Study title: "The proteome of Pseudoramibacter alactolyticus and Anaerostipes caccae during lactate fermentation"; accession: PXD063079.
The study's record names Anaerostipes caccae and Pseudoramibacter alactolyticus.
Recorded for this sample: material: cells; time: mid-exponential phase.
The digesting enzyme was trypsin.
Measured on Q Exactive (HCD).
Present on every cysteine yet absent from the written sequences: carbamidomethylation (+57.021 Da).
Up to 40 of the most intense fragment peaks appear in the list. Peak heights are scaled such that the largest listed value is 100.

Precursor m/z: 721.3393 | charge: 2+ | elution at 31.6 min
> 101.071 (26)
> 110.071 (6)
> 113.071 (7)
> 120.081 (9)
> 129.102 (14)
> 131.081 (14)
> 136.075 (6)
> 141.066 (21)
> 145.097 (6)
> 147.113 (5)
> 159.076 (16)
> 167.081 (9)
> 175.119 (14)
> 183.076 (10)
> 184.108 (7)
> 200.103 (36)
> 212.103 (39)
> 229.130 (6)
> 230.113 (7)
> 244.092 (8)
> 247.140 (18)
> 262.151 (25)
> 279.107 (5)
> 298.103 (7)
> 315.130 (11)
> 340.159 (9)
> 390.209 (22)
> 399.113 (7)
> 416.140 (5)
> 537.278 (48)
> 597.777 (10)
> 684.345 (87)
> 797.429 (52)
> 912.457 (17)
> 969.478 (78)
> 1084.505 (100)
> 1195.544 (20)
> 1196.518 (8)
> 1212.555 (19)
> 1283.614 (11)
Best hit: GTAQN[+0.9840]GDIFFQSR
Match probability: 99%
Next best: none found
Elemental formula: C62H92N18O22
Precursor mass error: +0.5 ppm
Matched intensity: 84%
Cleavages seen: 11 of 12
Taxon: Pseudoramibacter alactolyticus
Order not fixed by the main ion series: G1-T2
Fragment matches: y9 1084.505; y5 684.345; y8 969.478; y6 797.429; y4 537.278; b3-H2O 212.103; internal AQ 200.103; imm Q 101.071; y2 262.151; y3 390.209; b2-H2O 141.066; y10-NH3 1195.544; y10 1212.555; y7 912.457; b2 159.076; a2 131.081; y1 175.119; internal AQN[+0.9840] 315.130; y10-H2O++ 597.777; b4-H2O 340.159; imm F 120.081; internal QN[+0.9840] 244.092; b3 230.113; internal QN[+0.9840]GD 416.140